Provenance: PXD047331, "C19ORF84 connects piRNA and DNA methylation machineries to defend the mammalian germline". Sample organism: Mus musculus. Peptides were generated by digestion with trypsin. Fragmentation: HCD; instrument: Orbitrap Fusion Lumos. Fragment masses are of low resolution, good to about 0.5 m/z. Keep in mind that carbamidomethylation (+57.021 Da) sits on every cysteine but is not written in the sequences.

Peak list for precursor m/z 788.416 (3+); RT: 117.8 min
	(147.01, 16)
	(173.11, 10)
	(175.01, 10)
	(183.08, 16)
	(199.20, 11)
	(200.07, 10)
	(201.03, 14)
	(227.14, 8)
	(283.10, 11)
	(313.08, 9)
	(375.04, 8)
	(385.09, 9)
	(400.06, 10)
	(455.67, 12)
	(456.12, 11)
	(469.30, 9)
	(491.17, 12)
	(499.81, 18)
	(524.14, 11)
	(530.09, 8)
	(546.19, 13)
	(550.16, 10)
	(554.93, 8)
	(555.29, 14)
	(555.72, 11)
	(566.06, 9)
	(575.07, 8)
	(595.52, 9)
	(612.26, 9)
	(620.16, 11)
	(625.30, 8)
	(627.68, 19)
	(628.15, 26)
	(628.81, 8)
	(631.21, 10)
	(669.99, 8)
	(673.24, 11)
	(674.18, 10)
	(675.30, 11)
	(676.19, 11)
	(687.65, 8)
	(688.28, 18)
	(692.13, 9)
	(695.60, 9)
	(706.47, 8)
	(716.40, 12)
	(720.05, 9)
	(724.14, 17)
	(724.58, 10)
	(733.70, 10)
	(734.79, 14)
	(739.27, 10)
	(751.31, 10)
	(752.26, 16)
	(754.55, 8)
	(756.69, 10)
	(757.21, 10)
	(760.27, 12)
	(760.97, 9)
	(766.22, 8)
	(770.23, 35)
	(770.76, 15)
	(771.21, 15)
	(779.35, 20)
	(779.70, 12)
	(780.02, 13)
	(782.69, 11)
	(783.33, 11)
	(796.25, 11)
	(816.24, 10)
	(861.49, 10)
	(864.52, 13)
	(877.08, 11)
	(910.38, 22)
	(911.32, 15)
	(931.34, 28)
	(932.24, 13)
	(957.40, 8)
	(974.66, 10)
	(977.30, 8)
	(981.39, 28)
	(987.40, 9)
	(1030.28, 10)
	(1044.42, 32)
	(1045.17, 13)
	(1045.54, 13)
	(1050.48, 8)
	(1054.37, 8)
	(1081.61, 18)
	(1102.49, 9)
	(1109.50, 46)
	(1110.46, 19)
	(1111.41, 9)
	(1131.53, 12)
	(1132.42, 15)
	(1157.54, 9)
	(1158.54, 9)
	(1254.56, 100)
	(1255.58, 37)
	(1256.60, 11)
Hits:
  VGRPSN[+0.9840]IGQAQPIIDQLAEEAR	0.85
  VGRPSNIGQ[+0.9840]AQPIIDQLAEEAR	0.10
Positional isomers that this scan does not fully resolve.
Molecular formula: C100H167N31O35; Monoisotopic mass: 2362.2241 Da; Explained intensity: 36%; Backbone bonds with an ion: 13 of 21; From protein: Poly(U)-binding-splicing factor PUF60 (Puf60, Q3UEB3); Protein positions: 207-228; Neutral mass: 2362.226 Da; Order not fixed by the main ion series: G2-R3, P4-N6, I7-Q9, L17-E19, E20-A21
Peak assignments for the first candidate: y(11) (1254.56) | b(11) (1109.50) | y(11) 13C (1255.58) | y(9) (1044.42) | y(8) (931.34) | b(10) (981.39) | b(9) (910.38) | b(11) 13C (1110.46) | y(11) 2+ (627.68) | y(6) (688.28) | y(21) 2+ (1132.42) | b(9) 13C (911.32) | b(11) 2+ (555.29) | y(8) 13C (932.24) | b(10) 2+ (491.17) | b(9) 2+ (455.67) | y(7) (816.24) | y(1) (175.01) | b(6) (612.26) | y(10) (1157.54) | b(3) (313.08) | y(3) (375.04) | b(20)-H2O 2+ (1050.48)